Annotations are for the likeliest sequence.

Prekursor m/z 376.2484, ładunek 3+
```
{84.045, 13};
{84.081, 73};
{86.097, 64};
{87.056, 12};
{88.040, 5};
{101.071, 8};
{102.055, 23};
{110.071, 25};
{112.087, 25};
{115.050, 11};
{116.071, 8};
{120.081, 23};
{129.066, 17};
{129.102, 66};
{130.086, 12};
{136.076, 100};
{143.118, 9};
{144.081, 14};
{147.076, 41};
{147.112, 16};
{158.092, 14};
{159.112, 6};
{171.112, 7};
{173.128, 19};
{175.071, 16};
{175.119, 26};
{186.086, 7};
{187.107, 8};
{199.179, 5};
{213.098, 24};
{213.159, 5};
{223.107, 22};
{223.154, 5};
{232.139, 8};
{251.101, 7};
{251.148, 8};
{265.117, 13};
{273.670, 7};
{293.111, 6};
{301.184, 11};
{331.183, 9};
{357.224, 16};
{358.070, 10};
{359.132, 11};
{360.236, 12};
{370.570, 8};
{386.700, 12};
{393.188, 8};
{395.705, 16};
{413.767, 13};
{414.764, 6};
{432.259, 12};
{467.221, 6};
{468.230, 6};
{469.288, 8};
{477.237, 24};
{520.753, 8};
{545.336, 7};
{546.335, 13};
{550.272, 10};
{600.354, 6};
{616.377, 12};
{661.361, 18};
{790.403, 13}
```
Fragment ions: 175.119 = y1 +R; 432.259 = y3 +KE; 545.336 = y4 +L; 616.377 = y5 +A; 414.764 = y7++ +LV; 158.092 = y1-NH3; 370.570 = precursor-NH3+++; 84.045 = Imm-E-H2O; 84.081 = Imm-K-NH3; 86.097 = Imm-L/I; 102.055 = Imm-E; 112.087 = Imm-R-NH3
Possible identities:
1. KAVLVALKER	0.90
Modified residues: none
Monoisotopic mass: 1125.7234 Da
Precursor error: -0.0 ppm
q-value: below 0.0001
Protein match: Valine--tRNA ligase (VARS1, P26640)
Measured neutral mass: 1125.723 Da

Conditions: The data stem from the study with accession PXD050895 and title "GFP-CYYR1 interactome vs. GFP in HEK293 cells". Sample organism: Homo sapiens. The sample: strain: HEK293; material: cell lysate; extract: GFP-Trap affinity pull-down. The protease used was trypsin. Spectra were acquired by HCD fragmentation; the instrument was Q Exactive HF-X.